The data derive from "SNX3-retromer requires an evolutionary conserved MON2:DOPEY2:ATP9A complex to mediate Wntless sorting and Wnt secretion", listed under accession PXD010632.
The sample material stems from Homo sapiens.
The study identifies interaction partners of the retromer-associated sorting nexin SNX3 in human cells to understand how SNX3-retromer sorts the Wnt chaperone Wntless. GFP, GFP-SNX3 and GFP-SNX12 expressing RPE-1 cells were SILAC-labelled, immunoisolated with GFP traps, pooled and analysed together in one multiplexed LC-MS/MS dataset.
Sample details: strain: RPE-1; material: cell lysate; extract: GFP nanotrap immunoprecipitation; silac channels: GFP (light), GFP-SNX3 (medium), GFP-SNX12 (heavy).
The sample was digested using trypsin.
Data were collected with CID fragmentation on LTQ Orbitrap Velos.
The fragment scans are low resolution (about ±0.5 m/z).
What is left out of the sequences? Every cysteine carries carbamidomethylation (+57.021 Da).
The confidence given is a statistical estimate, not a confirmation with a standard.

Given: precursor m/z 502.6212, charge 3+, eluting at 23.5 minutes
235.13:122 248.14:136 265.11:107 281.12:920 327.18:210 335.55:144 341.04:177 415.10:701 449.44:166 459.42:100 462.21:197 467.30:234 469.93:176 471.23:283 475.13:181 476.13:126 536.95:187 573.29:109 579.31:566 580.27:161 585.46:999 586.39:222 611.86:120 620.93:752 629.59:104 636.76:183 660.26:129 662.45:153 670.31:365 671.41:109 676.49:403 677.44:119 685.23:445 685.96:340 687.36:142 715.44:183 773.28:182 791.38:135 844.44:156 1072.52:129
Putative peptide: K(+8)EAPPMEK(+8)PEVVK(+8), probability 99%
Molecular formula: C48[13C]18H112N10[15N]6O20S; Matched intensity: 45%; Cleavages seen: 8 of 12; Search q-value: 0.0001; Observed mass: 1504.842 Da
Marked peaks: 579.31 [y5], 715.44 [y6], 844.44 [y7], 1072.52 [y9], 536.95 [y9^2+], 585.46 [y10^2+], 620.93 [y11^2+], 685.23 [y12^2+], 662.45 [b6], 791.38 [b7], 676.49 [b12^2+], 611.86 [y11-H2O^2+], 248.14 [b2-H2O], 773.28 [b7-H2O], 580.27 [y5 isotope]